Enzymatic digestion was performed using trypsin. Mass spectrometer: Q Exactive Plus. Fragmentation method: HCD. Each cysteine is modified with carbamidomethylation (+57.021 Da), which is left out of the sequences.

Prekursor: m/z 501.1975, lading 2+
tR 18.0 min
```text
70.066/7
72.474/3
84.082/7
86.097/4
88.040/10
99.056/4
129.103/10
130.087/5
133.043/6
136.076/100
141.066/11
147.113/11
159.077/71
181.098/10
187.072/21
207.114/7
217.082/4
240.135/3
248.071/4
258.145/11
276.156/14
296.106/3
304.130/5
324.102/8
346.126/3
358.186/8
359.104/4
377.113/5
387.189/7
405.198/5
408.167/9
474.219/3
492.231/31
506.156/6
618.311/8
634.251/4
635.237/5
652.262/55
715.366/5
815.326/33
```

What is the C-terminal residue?
Lysine, i.e. K.

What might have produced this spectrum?
DAYCSEEK
Est. probability: 0.99

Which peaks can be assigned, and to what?
  84.082 immonium K-NH3
  88.040 a1
  129.103 y1-H2O
  130.087 y1-NH3
  133.043 immonium C(cam)
  136.076 immonium Y
  147.113 y1
  159.077 a2
  187.072 b2
  217.082 int. SE
  248.071 int. CS
  258.145 y2-H2O
  276.156 y2
  296.106 int. YC-CO
  324.102 int. YC
  346.126 int. SEE
  359.104 int. CSE-H2O
  377.113 int. CSE
  387.189 y3-H2O
  405.198 y3
  408.167 y6(2+)
  474.219 y4-H2O
  492.231 y4
  506.156 int. CSEE
  634.251 y5-H2O
  635.237 y5-NH3
  652.262 y5
  815.326 y6

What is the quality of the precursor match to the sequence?
With a calculated m/z of 501.1977, the error comes to -0.3 ppm.

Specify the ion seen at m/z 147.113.
For m/z 147.113, the assignment is y1: the last residue (K), charge 1+.

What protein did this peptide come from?
Microtubule-associated protein 1B (Map1b, P14873), residues 1221 to 1228.